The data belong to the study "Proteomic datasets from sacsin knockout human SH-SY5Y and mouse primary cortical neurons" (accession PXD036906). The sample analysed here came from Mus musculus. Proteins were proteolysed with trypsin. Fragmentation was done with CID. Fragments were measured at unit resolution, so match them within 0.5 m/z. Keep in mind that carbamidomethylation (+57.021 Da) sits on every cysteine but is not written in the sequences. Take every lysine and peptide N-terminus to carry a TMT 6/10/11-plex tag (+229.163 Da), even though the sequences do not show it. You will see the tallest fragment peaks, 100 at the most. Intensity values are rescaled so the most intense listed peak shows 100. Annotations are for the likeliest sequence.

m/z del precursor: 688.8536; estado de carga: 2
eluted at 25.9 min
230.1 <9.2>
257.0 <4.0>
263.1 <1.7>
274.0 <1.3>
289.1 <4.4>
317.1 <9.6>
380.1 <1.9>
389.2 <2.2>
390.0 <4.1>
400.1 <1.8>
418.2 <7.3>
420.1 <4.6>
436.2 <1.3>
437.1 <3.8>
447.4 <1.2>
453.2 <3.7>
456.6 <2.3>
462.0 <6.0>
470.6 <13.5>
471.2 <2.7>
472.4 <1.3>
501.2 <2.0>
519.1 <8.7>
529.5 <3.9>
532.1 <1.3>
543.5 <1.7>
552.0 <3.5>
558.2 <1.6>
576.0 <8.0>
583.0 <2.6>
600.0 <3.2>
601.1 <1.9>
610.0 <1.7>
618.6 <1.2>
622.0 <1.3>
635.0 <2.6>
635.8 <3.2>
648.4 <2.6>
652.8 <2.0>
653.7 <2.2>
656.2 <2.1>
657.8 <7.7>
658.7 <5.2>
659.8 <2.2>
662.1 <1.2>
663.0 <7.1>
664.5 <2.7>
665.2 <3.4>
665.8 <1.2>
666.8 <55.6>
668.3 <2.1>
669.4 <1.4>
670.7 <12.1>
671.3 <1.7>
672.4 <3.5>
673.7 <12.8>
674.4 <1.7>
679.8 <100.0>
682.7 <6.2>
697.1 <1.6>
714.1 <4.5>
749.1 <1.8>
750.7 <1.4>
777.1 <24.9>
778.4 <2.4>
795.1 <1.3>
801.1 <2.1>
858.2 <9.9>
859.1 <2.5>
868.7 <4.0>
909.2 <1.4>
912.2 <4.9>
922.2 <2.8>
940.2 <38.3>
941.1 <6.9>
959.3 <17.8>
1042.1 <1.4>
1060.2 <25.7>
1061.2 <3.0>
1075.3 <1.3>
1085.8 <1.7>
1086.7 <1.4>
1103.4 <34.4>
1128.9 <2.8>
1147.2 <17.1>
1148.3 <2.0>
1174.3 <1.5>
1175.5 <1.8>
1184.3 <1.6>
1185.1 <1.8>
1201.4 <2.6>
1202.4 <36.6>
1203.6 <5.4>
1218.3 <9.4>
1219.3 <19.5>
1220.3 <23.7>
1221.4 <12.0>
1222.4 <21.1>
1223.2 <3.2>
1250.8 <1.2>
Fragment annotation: y3 +YVR (437.1), y4 +Y (600.0), y5 +N (714.1), y6 +S (801.1), y7 +G (858.2), y8 +T (959.3), y9 +T (1060.2), b1 +S (317.1), b2 +T (418.2), b3 +T (519.1), b4 +G (576.0), b5 +S (663.0), b6 +N (777.1), b7 +Y (940.2), b8 +Y (1103.4), b9 +V (1202.4), y2-NH3 (257.0), y4-NH3 (583.0), b7-H2O (922.2), a1 (289.1), a2 (390.0), precursor-H2O²⁺ (679.8), y7 isotope (859.1), y9 isotope (1061.2)
Shortlist:
1) STTGSNYYVR, 99%
Modifications: only the fixed ones; Chemical formula: C57[13C]4H94N15[15N]O20; Precursor error: -0.6 ppm; Intensity explained: 50%; Cleavages seen: 9 of 9; Termini: one end was not made by the enzyme